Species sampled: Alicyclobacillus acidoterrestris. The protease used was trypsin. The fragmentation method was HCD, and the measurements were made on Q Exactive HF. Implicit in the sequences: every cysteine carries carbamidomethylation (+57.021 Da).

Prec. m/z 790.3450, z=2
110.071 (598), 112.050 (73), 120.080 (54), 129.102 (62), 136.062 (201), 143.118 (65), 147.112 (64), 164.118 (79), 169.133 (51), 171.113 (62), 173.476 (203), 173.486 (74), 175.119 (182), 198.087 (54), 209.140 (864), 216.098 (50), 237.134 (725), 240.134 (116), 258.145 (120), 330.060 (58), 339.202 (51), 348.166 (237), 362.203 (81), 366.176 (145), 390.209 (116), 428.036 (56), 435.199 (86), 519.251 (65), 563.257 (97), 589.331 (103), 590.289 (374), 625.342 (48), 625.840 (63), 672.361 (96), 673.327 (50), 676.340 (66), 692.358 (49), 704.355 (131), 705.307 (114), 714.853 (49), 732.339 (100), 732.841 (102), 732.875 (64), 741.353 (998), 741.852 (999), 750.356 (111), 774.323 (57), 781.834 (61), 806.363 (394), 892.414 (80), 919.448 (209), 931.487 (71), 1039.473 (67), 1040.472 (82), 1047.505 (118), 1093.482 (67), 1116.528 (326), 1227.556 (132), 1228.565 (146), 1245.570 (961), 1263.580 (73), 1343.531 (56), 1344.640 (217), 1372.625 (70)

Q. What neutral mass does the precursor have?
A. By the relation M = (m/z − 1.00728) × 2, M is 1578.675 Da.

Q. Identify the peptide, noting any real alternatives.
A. HVES(ph)QITDAEQSR [fairly high]

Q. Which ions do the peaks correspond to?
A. imm(H) at 110.071, y1 at 175.119, internal-QS-H2O at 198.087, a2 at 209.140, internal-QS at 216.098, b2 at 237.134, b3-H2O at 348.166, b3 at 366.176, y3 at 390.209, b4-H3PO4 at 435.199, y4 at 519.251, b5-H3PO4 at 563.257, y5 at 590.289, b6-H3PO4 at 676.340, parent-H3PO4^2 at 741.353, parent-H3PO4^2 M+1 at 741.852, b6 at 774.323, parent-NH3^2 at 781.834, y7 at 806.363, b8-H3PO4 at 892.414, y8 at 919.448, y9 at 1047.505, y10-H3PO4 at 1116.528, y11-H3PO4 at 1245.570, y12-H3PO4 at 1344.640

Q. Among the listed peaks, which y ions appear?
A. y1, y3, y4, y5, y7, y8 and y9.

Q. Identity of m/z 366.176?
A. Ion: b3. m/z: 366.176. Corresponds to the first 3 residues (HVE), charge 1+.

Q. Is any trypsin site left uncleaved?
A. Count: 0.